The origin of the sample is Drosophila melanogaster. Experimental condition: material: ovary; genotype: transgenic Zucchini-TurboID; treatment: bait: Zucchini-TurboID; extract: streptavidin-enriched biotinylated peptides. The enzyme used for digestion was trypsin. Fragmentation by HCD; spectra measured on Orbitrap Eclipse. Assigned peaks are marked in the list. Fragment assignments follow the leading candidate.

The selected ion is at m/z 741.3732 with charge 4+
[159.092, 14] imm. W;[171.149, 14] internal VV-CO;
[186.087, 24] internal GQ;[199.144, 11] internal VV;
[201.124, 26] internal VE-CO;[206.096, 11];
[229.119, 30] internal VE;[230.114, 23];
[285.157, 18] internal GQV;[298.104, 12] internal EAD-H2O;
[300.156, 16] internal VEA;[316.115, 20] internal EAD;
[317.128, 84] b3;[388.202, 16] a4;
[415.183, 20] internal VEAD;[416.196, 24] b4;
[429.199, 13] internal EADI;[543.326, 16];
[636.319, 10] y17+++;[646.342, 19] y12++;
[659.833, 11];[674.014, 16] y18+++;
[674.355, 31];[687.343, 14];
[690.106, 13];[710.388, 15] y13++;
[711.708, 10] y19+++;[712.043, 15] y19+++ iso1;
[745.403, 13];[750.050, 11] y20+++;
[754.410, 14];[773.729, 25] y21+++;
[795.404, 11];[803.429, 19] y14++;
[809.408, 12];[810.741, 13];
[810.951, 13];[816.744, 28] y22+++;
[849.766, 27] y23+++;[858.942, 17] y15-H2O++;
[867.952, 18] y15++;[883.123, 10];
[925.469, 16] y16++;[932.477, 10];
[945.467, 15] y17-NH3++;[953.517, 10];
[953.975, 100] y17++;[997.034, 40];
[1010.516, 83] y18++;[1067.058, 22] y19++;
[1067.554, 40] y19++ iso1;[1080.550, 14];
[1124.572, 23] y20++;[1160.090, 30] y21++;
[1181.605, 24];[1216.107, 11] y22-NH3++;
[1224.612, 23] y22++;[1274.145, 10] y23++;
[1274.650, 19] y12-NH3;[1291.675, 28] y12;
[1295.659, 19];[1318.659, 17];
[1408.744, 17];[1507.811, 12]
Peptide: MGQVVEADILGDEWKGYQLRIAGGNDK (99%)
PTMs: none
Molecular formula: C129H204N36O42S
Calculated monoisotopic mass: 2961.4655 Da
Matched intensity: 73%
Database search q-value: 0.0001
Measured neutral mass: 2961.464 Da
Order taken from the database: M1-Q3, G16-K27
Likely also present: GDADFVDAIHTSTFAMGTPIR [z=3] - y5 543.326, y7 745.403, y10 1080.550, y11 1181.605, y12 1318.659